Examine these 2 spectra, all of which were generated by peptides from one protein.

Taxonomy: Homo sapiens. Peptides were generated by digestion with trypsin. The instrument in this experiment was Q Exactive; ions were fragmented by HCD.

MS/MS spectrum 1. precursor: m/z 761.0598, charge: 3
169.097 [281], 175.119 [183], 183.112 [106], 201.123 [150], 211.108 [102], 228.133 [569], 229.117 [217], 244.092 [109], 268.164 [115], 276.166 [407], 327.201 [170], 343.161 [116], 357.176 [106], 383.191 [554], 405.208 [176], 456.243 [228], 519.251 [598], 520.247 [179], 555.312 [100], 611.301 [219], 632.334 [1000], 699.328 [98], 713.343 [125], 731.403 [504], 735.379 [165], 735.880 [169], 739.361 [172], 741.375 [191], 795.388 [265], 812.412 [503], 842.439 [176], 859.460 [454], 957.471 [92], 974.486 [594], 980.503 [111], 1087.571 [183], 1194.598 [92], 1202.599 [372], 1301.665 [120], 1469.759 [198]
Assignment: LNVEVDAAPAVDLN(deam)QVLNETR
Probability: 99%
Identified fragments: 632.334 -> y(5), 519.251 -> y(4), 974.486 -> y(8), 228.133 -> b(2), 383.191 -> internal PAVD, 731.403 -> y(6), 812.412 -> b(8), 859.460 -> y(7), 276.166 -> y(2), 1202.599 -> y(10), 169.097 -> internal AP, 795.388 -> b(8)-NH3, 456.243 -> b(4), 611.301 -> internal PAVDLN(deam), 229.117 -> internal VE, 1469.759 -> y(13), 741.375 -> b(7), 1087.571 -> y(9), 175.119 -> y(1), 405.208 -> y(3), 842.439 -> y(7)-NH3, 327.201 -> b(3), 735.880 -> y(13)^2+i, 735.379 -> y(13)^2, 201.123 -> internal VE-CO, 1301.665 -> y(11), 343.161 -> internal NVE, 268.164 -> internal PAV, 980.503 -> b(10), 244.092 -> internal N(deam)Q, 357.176 -> internal LN(deam)Q, 211.108 -> b(2)-NH3, 555.312 -> b(5), 1194.598 -> b(12)

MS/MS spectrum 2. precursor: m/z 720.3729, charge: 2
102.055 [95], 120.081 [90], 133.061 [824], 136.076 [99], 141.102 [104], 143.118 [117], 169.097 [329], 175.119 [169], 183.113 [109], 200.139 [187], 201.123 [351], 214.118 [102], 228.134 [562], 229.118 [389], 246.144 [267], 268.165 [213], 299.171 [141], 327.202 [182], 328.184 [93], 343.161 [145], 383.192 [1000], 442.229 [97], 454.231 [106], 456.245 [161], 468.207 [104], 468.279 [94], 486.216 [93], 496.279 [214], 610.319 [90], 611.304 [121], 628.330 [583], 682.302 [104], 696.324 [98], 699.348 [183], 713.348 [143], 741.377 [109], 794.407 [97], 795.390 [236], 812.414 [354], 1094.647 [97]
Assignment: LNVEVDAAPAVDLN
Probability: 99%
Identified fragments: 383.192 -> internal PAVD, 133.061 -> y(1), 628.330 -> y(6), 228.134 -> b(2), 229.118 -> y(2)-NH3, 812.414 -> b(8), 169.097 -> internal AP, 246.144 -> y(2), 795.390 -> b(8)-NH3, 496.279 -> internal PAVDL, 268.165 -> internal PAV, 200.139 -> a(2), 327.202 -> b(3), 456.245 -> b(4), 343.161 -> y(3)-H2O, 611.304 -> y(6)-NH3, 741.377 -> b(7), 141.102 -> internal AP-CO, 214.118 -> internal NV, 794.407 -> b(8)-H2O, 442.229 -> y(4)-H2O, 102.055 -> immonium E, 328.184 -> internal VEV, 610.319 -> y(6)-H2O

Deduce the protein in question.
Keratin, type I cuticular Ha3-II (KRT33B, Q14525).

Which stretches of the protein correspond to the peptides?
LNVEVDAAPAVDLN (209-222), LNVEVDAAPAVDLNQVLNETR (209-229).

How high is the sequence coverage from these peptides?
Coverage 5% (21/404 residues).